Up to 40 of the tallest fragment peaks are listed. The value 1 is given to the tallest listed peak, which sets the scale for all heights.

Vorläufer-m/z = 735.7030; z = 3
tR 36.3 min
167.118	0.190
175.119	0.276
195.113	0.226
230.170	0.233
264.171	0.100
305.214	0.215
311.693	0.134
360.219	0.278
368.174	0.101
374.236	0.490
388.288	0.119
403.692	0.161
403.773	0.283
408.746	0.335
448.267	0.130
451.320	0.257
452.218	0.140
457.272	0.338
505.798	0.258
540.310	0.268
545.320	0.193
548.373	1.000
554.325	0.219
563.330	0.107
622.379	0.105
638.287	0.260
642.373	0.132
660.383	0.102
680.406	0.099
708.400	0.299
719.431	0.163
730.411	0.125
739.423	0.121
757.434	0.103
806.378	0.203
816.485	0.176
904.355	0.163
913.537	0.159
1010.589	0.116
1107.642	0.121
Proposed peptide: [TMTpro]-S[Phospho]PS[Phospho]PAPPPPPPPPPPRR
ID confidence: almost certain
Formula: C89[13C]7H152N24[15N]2O29P2
Theoretical neutral mass: 2204.0869 Da
Mass error: +0.1 ppm
Intensity explained: 47%
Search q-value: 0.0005
Protein: Serine/arginine repetitive matrix protein 1 (Srrm1, Q52KI8)
Protein's organism: Mus musculus
Neutral mass: 2204.087 Da
Order not fixed by the main ion series: S1-A5, P13-R16
Annotated peaks: 175.119 y1; 622.379 y5; 311.693 y5^2; 719.431 y6; 360.219 y6^2; 816.485 y7; 408.746 y7^2; 913.537 y8; 457.272 y8^2; 1010.589 y9; 505.798 y9^2; 1107.642 y10; 554.325 y10^2; 904.355 b5; 638.287 b3-H3PO4; 806.378 b5-H3PO4; 448.267 internal PPPR; 545.320 internal PPPPR; 642.373 internal PPPPPR; 305.214 intact tag

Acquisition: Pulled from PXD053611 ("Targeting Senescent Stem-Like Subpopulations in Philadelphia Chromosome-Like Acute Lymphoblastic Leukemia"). The origin of the sample is Mus musculus. Experimental condition: run type: fraction series; material: leukemia cells from xenograft; health: CRLF2-rearranged Ph-like B-cell acute lymphoblastic leukemia; treatment: ruxolitinib in vivo; extract: TiO2 phosphopeptide enrichment; mixed channels: ruxolitinib 0, 3, 7, 28, 56 days in two xenograft models; fraction: 8. Enzymatic digestion was performed using trypsin. Instrument: Q Exactive HF (fragmentation by HCD).